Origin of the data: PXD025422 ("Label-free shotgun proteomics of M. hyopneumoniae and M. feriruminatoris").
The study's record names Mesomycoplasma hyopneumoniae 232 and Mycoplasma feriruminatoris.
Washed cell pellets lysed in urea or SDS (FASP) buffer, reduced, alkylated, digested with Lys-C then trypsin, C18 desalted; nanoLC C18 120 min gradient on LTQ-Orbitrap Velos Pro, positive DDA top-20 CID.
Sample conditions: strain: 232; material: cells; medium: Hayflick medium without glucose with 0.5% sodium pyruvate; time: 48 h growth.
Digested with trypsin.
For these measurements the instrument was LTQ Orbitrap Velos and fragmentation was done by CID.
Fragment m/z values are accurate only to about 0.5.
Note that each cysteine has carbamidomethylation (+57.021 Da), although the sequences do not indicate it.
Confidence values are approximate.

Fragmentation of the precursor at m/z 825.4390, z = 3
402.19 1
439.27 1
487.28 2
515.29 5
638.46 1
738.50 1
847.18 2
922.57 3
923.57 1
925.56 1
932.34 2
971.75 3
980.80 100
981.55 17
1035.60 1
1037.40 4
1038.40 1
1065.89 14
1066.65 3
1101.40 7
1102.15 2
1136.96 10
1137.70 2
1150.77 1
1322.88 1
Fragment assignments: y8 = 922.57 | y18++ = 980.80 | y20++ +GI = 1065.89 | y21++ +A = 1101.40 | y22++ +A = 1136.96 | b5 = 402.19 | b6 +I = 515.29 | y18-H2O++ = 971.75 | a6 = 487.28 | y8 iso1 = 923.57
Top hit: AMAAGIPGIRVDGN[Deamidated]DLLASYEVIK (probable, 90%)
Chemical formula: C109H180N28O35S
Matched intensity: 78%
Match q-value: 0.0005
Protein match: Pyruvate dehydrogenase E1 component subunit alpha (pdhA, Q601D7)
Protein positions: 228-251
Protein's organism: Mesomycoplasma hyopneumoniae
Neutral mass: 2473.295 Da
Order not shown by the fragments: A1-M2, P7-L16, L17-K24